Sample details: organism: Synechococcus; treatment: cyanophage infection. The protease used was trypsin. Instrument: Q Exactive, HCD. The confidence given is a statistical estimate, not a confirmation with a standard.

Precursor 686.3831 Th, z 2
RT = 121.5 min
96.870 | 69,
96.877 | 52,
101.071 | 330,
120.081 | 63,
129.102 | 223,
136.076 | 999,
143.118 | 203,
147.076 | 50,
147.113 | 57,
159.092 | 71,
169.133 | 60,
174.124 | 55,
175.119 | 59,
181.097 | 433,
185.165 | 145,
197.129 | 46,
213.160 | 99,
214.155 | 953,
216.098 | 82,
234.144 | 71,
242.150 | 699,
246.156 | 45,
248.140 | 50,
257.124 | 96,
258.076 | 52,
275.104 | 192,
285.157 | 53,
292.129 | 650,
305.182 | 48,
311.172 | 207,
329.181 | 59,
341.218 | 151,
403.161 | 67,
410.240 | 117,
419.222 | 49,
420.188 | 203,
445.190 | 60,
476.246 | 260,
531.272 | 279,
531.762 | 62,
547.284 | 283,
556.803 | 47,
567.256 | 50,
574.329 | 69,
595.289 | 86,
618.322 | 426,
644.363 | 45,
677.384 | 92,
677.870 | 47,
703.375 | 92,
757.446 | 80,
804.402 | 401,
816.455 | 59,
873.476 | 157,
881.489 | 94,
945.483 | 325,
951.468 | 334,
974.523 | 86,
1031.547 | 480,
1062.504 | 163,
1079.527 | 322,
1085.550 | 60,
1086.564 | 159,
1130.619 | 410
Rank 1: (+57.02)-ALVGTGLETQVAR, probability 65%; else something unlisted, probability 35%
What each peak is: 175.12 y1; 246.16 y2; 574.33 y5; 703.38 y6; 816.46 y7; 873.48 y8; 974.52 y9; 1031.55 y10; 1130.62 y11; 242.15 b2; 341.22 b3; 556.80 y11-H2O++; 101.07 a1; 214.16 a2; 677.38 prec-H2O++; 677.87 prec-NH3++; 216.10 internal-GTG; 311.17 internal-TQV-H2O; 329.18 internal-TQV